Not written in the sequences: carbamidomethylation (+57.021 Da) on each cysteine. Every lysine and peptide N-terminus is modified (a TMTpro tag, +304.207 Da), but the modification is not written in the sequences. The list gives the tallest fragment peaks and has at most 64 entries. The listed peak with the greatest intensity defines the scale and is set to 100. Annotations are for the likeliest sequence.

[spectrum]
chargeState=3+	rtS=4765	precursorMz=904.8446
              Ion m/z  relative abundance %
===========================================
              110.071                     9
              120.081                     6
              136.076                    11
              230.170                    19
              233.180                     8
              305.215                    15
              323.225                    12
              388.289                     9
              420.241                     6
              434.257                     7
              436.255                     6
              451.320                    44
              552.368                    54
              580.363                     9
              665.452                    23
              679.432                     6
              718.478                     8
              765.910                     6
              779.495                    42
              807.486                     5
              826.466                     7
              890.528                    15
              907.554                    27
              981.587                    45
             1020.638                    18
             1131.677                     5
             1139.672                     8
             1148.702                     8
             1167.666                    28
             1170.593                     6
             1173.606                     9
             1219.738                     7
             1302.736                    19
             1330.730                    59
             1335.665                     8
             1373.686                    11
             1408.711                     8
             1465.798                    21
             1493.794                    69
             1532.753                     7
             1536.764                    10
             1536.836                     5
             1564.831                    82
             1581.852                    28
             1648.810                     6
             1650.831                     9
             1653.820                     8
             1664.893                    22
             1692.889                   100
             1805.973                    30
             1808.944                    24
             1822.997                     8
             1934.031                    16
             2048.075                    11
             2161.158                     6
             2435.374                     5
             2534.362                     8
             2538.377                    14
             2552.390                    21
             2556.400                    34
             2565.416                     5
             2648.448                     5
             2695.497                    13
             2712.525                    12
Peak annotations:
y1 451.320
y2 552.368
y3 665.452
y4 779.495
y5 907.554
y6 1020.638
y7 1148.702
y8 1219.738
b1 434.257
b3 981.587
b4 1167.666
b5 1330.730
b6 1493.794
b7 1564.831
b8 1692.889
b9 1805.973
b10 1934.031
b11 2048.075
b12 2161.158
y5-NH3 890.528
y7-NH3 1131.677
a4 1139.672
a5 1302.736
a6 1465.798
a7 1536.836
a8 1664.893
parent 2712.525
Imm-Y 136.076
tag ion 305.215
Proposed peptide: EKDWYYAQLQNLTK
Conf.: 99%
Alternatives: none
Mods: only the fixed ones
Theoretical neutral mass: 2711.5104 Da
Intensity explained: 69%
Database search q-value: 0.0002
Taxon: Rattus norvegicus
Order taken from the database: K2-D3

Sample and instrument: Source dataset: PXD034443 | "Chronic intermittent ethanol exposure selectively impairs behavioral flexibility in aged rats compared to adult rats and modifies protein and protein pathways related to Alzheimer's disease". Sample source (organism): Rattus norvegicus. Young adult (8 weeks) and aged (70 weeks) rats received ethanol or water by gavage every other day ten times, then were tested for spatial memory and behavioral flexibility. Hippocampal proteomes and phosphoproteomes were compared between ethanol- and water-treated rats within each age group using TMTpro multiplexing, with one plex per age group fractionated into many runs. Experimental condition: material: hippocampus; time: young adult (8 weeks old at start); tmt mix: ethanol gavage and water gavage rats; fraction: 11. Protein digestion was performed with trypsin. Instrument of acquisition: Q Exactive HF.